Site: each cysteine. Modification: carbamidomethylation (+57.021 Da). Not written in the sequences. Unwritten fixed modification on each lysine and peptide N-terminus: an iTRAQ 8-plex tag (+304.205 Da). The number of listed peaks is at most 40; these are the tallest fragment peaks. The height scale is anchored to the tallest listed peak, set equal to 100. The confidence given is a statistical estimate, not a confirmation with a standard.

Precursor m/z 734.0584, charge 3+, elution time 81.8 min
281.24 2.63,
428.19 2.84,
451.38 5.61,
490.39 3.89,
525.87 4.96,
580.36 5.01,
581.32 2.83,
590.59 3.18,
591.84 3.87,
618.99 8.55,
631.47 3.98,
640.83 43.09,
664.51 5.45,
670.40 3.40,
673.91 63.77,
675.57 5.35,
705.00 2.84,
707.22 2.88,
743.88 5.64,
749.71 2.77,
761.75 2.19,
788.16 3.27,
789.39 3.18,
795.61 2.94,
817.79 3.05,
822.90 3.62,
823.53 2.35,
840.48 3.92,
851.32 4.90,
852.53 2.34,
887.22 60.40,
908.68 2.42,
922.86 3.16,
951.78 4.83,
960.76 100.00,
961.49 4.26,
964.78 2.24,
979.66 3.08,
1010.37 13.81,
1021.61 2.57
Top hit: TELFIAAEGIHTGQFVY (confidence 99%)
Formula: C96[13C]7H154N23[15N]O29 | Theoretical neutral mass: 2199.1519 Da | Mass error: +0.7 ppm | Explained intensity: 54% | Bonds covered: 11 of 16 | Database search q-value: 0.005 | Precursor neutral mass: 2199.153 Da | Peptide ends: one end was not made by the enzyme | Order not fixed by the main ion series: T1-F4, A7-E8, T12-G13
Peak assignments:
960.76 b15 2+
887.22 b14 2+
1010.37 b16 2+
618.99 b9 2+
743.88 b11 2+
675.57 b10 2+
851.32 y7
961.49 b6-H2O
822.90 b13 2+
979.66 b6
795.61 b4
428.19 y3
281.24 y2
1021.61 y9
908.68 b5

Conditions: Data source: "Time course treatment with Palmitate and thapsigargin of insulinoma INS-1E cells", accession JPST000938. Material from Rattus rattus was analysed. Experimental condition: material: INS-1E insulinoma cells; strain: INS-1E. Proteins were cut into peptides with trypsin. MS instrument: LTQ Orbitrap Velos | fragmentation: CID. MS2 resolution: low (0.5 m/z tolerance).